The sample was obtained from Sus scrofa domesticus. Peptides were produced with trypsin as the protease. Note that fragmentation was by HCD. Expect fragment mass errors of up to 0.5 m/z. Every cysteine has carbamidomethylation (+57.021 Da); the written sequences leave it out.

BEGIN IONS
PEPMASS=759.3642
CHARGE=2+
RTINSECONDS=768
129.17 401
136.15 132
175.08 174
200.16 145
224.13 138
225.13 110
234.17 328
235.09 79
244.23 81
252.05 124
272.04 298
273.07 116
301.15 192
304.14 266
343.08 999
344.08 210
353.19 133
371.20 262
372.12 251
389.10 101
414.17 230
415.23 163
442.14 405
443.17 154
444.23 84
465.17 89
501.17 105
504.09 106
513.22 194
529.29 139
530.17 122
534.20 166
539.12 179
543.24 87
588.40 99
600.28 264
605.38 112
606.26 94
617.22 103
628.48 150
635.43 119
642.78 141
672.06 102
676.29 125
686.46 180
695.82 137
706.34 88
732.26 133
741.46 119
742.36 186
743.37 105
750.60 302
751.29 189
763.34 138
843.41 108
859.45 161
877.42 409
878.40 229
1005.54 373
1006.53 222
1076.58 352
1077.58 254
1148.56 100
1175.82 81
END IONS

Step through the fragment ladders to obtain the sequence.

The precursor's neutral mass is 1516.714 Da, given m/z 759.3642 and charge 2+.

Take water plus a proton (19.018) as the start and read the y series from the C-terminus:
y2 234.17: +215.15 = possibly K/Q + S, or N + T
y3 371.20: +137.03 = H
y4 534.20: +163.00 = Y
y5 605.38: +71.18 = A
y6 676.29: +70.91 = A
y7 763.34: +87.05 = S
y8 877.42: +114.08 = N
y9 1005.54: +128.12 = K/Q
y10 1076.58: +71.04 = A
Gap between the last y ion and the whole peptide (MH+): 441.14 = a gap of unknown composition

b series read N-terminus first; origin at a proton (1.007):
b2 272.04: +271.03 = possibly D + R
b3 343.08: +71.04 = A
b4 442.14: +99.06 = V
b5 513.22: +71.08 = A

These steps get as far as <271.03>AVA(K/Q)NSAAYH<215.15>, leaving the gaps open.

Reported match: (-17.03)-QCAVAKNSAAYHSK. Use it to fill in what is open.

271.03 Da is (-17.03)-QC(+57.02), whose residues add up to 271.063.
215.15 Da is SK, whose residues add up to 215.127.
Whole peptide: calculated 1516.709 Da, measured 1516.714.

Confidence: 99%
Peak assignments:
- y1-H2O, 129.17
- Imm-Y, 136.15
- y2, 234.17
- b2, 272.04
- b3, 343.08
- y3-H2O, 353.19
- y3, 371.20
- a4, 414.17
- b4, 442.14
- b4 13C, 443.17
- b5, 513.22
- y4, 534.20
- y5, 605.38
- y6, 676.29
- b13++, 686.46
- parent-H2O++, 750.60
- y7, 763.34
- y8-H2O, 859.45
- y8, 877.42
- y8 13C, 878.40
- y9, 1005.54
- y9 13C, 1006.53
- y10, 1076.58
- y10 13C, 1077.58